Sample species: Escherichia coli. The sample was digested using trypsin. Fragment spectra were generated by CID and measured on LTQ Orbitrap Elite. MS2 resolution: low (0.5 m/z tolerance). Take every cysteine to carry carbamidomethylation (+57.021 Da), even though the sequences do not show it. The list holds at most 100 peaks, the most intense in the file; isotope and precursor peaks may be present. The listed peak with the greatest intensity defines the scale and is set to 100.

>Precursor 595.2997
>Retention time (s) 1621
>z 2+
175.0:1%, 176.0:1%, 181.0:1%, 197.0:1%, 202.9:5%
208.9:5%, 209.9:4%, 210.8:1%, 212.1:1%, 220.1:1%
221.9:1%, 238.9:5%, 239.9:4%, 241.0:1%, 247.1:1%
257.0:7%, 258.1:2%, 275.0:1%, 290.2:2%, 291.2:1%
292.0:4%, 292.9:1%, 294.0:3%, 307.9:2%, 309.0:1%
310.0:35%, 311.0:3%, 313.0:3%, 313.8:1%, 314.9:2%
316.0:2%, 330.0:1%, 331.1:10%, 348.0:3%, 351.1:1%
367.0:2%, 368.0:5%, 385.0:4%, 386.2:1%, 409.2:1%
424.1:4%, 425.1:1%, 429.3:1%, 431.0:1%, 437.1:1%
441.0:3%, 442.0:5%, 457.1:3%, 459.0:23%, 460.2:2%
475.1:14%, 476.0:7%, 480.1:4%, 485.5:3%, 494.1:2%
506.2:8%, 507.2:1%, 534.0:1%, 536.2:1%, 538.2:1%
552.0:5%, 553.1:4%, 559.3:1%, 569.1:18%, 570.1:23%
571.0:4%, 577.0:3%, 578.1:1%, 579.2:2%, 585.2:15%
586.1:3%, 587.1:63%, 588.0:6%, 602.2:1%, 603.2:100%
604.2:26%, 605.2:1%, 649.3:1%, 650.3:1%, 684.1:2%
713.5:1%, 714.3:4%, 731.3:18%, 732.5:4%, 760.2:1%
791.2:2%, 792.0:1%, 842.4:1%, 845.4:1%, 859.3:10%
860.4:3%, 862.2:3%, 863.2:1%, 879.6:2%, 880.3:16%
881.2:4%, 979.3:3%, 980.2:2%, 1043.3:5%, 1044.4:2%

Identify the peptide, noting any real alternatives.
SDQQQPPVYK (firm, 99%)

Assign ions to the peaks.
b2 202.9, y2-H2O 292.0, y2 310.0, b3-H2O 313.0, b3 331.1, b4-H2O 441.0, b4-NH3 442.0, b4 459.0, b4 isotope 460.2, y8^2+ 494.1, y4 506.2, y4 isotope 507.2, b5-H2O 569.1, b5-NH3 570.1, b5-NH3 isotope 571.0, y5-H2O 585.2, b5 587.1, b5 isotope 588.0, y5 603.2, y5 isotope 604.2, y6 731.3, y6 isotope 732.5, y7 859.3, y7 isotope 860.4, b8-H2O 862.2, b8 880.3, b8 isotope 881.2, b9 1043.3, b9 isotope 1044.4